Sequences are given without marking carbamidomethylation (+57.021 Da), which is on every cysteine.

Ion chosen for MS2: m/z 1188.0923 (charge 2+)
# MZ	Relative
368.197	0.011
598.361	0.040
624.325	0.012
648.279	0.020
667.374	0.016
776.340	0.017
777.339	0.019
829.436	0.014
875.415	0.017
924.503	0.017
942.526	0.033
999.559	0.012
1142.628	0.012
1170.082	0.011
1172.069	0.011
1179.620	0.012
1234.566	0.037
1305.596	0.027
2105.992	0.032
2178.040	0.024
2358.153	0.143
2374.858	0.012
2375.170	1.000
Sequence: VVASGALSGSLGAAGSTNVQDEEQK - 0.90
Modifications: none; Precursor error: +3.7 ppm; Explained intensity: 83%; Bonds covered: 10 of 24; Protein match: Fructose-1,6-bisphosphatase class 1 (fbp, Q9A8G9); Location: 48-72; Residues whose order the peaks leave open: V1-A3, S4-L7, S8-S10, G15-N18, D21-K25
Peak annotations: y5 (648.279), y6 (776.340), y7 (875.415), y11 (1234.566), y12 (1305.596), y22 (2105.992), b7 (598.361), b10 (829.436), b11 (942.526), b12 (999.559), b8-H2O (667.374), b11-H2O (924.503), prec (2375.170)

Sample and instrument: The sample was prepared from Caulobacter vibrioides NA1000. Sample conditions: strain: NA1000; medium: PYE. Digestion: trypsin. Instrument: timsTOF Pro.